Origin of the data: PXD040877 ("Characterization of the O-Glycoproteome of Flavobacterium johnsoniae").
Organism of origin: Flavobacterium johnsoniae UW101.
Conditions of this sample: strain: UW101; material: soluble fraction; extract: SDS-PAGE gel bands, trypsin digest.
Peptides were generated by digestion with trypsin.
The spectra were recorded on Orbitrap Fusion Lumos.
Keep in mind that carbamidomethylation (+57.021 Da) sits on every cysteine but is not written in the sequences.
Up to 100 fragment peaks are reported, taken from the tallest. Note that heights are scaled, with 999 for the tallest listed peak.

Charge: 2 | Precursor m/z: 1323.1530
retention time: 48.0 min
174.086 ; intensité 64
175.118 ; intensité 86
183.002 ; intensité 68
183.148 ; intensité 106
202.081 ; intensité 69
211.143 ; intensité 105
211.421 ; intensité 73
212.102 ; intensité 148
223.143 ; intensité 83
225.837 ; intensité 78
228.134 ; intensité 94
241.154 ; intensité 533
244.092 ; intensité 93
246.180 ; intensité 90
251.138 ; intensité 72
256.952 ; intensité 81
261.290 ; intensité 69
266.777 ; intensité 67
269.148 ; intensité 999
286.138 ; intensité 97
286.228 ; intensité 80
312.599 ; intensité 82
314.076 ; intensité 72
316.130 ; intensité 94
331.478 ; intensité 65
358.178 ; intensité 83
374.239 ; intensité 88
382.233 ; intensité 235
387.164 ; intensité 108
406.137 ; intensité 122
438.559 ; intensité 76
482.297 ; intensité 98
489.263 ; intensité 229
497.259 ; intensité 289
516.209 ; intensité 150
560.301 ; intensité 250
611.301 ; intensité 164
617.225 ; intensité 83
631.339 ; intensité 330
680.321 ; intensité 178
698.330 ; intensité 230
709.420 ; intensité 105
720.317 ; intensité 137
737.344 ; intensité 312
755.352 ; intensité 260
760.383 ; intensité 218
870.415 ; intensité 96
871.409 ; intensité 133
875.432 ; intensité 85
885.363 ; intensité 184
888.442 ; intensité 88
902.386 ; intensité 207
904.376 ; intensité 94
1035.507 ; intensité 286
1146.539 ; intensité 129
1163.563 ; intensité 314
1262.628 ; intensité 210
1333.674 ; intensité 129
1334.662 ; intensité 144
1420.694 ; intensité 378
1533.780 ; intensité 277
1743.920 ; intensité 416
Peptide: (+26.02)-ELIDNSGM(+15.99)PILSAVQFQEAADQVK (probable)
Modified residues: an acetaldehyde adduct on the N-terminus and oxidation on M8
Precursor mass error: -5.3 ppm
Source protein: Succinate--CoA ligase [ADP-forming] subunit beta (sucC, A5FHX8)
Protein positions: 370-393
Organism: Flavobacterium johnsoniae
Measured neutral mass: 2644.291 Da
Order taken from the database: E1-L2, P9-I10, V23-K24
Fragment matches:
174.086	int. NS-CO
183.148	int. PI-CO
202.081	int. NS
211.143	int. PI
228.134	int. VQ
241.154	a2
244.092	int. DQ
246.180	y2
251.138	b2-H2O
269.148	b2
358.178	int. M(+15.99)PI
374.239	y3
382.233	b3
406.137	int. NSGM(+15.99)
482.297	int. PILSA
489.263	y4
497.259	b4
560.301	y5
611.301	b5
631.339	y6
680.321	b6-H2O
698.330	b6
737.344	b7-H2O
755.352	b7
760.383	y7
871.409	y8-NH3
885.363	b8-NH3
888.442	y8
902.386	b8
1035.507	y9
1146.539	y10-NH3
1163.563	y10
1262.628	y11
1333.674	y12
1420.694	y13
1533.780	y14
1743.920	y16